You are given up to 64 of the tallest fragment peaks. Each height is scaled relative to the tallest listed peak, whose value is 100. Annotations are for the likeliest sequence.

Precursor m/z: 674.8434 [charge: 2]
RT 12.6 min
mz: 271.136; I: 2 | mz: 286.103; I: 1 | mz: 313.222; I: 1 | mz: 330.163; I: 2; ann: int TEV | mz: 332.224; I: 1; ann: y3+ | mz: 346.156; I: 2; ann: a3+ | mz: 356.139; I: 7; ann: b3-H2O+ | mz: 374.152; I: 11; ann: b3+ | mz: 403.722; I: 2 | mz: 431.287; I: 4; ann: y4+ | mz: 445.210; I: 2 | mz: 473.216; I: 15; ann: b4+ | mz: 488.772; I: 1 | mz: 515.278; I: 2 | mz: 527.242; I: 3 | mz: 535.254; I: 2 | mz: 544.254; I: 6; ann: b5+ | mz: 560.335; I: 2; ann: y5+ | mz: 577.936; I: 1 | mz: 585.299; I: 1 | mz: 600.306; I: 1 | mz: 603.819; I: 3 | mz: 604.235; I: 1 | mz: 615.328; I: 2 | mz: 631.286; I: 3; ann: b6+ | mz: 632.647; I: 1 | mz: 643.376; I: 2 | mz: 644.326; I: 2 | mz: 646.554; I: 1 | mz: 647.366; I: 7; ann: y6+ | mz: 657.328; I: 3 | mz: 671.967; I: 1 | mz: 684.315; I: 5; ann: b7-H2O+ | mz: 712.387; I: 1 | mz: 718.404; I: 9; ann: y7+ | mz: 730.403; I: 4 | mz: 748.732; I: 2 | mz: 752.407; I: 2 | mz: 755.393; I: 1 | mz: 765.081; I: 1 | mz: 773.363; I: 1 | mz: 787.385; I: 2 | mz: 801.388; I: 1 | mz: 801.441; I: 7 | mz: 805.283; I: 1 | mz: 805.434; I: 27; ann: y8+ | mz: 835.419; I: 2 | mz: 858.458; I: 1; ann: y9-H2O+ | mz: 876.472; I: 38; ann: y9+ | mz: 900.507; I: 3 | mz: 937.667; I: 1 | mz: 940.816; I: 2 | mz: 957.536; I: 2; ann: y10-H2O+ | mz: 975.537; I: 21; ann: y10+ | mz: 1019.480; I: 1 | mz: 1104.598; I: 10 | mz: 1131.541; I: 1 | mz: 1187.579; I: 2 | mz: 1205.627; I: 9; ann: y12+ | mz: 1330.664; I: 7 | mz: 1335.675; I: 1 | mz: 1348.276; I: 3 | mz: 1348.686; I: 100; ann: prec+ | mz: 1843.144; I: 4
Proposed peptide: [Acetyl]-TTEVASASEVKKG 99%
Elemental formula: C56H97N15O23
Calculated mass: 1347.6882 Da
Bonds covered: 9 of 12
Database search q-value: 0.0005
Protein: Erythrocyte membrane protein band 4.1-like 2 (Epb41l2, A0A0G2K162)
Position in protein: 2-14
Neutral mass: 1347.672 Da
Order not shown by the fragments: T2-E3, K11-G13

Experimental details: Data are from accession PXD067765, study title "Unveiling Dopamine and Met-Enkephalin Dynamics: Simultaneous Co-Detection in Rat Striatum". The sample originates from Rattus norvegicus. Conditions of this sample: material: striatal slice releasate; extract: C18 microbead capture. No protease digestion was performed before the peptides were measured. The instrument used was timsTOF Pro 2.